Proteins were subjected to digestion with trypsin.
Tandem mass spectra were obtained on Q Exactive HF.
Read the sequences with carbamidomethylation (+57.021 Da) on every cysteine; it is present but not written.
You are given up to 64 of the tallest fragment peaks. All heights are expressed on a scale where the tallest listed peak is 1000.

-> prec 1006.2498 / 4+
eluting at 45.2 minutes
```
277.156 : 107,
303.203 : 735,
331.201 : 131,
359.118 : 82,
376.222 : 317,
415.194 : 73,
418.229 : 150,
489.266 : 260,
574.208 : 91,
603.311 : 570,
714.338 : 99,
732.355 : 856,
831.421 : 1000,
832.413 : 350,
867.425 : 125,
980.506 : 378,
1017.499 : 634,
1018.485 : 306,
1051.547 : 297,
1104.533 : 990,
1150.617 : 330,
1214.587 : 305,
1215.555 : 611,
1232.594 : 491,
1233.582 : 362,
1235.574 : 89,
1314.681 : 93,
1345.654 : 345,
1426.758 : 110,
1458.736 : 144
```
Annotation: 831.421 is y8; 1104.533 is y10; 732.355 is y7; 303.203 is y3; 1017.499 is y9; 1215.555 is y11-17; 603.311 is y6; 1232.594 is y11; 376.222 is b3; 1018.485 is y18-17^2+; 1214.587 is y11-18; 489.266 is y5; 418.229 is y4; 1426.758 is b13; 277.156 is internal-IY; 714.338 is y7-18; 359.118 is internal-NDE
Proposed sequence: VIYPAGQKQEQLAVTNNDENSTYLIQSWVENADGVK
Confidence: 90%
Also possible: none found
Mods: none | Precursor error: -0.1 ppm | Explained intensity: 73% | Bonds covered: 11 of 35 | Measured neutral mass: 4020.970 Da